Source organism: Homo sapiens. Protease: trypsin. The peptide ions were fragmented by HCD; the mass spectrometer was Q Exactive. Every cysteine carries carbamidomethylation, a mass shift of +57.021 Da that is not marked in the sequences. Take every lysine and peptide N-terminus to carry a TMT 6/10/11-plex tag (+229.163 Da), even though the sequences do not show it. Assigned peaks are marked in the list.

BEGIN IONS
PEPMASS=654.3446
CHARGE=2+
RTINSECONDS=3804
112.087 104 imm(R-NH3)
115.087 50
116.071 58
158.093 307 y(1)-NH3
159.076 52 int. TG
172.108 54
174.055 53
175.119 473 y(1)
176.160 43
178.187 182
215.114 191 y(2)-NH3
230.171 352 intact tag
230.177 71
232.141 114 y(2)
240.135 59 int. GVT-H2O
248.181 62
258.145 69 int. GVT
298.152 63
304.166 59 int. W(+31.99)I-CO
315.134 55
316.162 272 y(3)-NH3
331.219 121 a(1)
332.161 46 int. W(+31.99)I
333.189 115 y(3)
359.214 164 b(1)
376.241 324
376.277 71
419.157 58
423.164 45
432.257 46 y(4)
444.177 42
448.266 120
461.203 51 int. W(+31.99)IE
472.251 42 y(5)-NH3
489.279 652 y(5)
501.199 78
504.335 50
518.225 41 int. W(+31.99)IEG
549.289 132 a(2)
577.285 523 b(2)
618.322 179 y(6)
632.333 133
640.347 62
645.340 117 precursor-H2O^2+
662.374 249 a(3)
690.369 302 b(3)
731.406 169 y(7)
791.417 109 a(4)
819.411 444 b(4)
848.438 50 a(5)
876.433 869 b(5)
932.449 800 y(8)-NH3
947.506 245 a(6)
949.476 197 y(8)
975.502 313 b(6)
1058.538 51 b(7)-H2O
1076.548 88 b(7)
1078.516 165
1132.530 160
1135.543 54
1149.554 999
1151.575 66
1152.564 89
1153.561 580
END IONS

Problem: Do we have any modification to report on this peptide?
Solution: Yes, the peptide is modified: dioxidation on W2.

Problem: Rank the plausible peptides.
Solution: EW(+31.99)IEGVTGR 90%